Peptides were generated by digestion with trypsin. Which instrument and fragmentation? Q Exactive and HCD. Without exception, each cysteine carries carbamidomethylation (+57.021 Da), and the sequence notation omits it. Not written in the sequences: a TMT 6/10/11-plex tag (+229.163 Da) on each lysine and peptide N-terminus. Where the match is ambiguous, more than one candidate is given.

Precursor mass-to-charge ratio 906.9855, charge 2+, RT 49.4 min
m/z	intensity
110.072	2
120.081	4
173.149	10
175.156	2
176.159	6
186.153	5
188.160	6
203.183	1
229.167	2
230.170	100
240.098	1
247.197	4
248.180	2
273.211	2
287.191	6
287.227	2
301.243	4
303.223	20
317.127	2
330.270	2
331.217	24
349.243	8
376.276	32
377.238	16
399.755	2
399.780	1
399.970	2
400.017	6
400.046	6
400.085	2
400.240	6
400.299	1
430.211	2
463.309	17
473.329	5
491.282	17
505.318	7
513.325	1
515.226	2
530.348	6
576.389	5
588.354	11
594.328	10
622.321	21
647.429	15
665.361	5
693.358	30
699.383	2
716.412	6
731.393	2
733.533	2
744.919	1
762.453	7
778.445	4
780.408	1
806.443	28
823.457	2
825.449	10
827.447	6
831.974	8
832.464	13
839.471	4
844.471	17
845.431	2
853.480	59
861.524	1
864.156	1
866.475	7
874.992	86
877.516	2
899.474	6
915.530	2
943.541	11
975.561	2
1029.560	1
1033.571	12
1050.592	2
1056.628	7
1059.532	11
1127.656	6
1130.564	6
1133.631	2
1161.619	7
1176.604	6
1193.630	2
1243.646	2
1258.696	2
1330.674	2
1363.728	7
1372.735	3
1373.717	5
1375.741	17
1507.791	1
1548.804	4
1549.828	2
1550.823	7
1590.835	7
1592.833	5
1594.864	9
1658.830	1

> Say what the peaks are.
y1: 376.276
y2: 505.318
y4: 780.408
b1: 377.238
b2: 491.282
b3: 622.321
b4: 693.358
b5: 806.443
b7: 1033.571
b8: 1161.619
y3-CH4SO: 588.354
y4-CH4SO: 716.412
y5-CH4SO: 844.471
y6-CH4SO: 943.541
y7-CH4SO: 1056.628
y8-CH4SO: 1127.656
y9-CH4SO: 1258.696
y10-CH4SO: 1372.735
a1: 349.243
a3: 594.328
a4: 665.361
a5: 778.445
a8: 1133.631
p-CH4SO^2: 874.992
int. NMA: 317.127
int. NMAL: 430.211
immonium F: 120.081
intact tag: 230.170

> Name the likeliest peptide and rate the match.
  FNMALVQQM[Oxidation]EK: 90%

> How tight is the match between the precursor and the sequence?
The theoretical value, m/z 906.9913, yields a relative error of -6.3 ppm.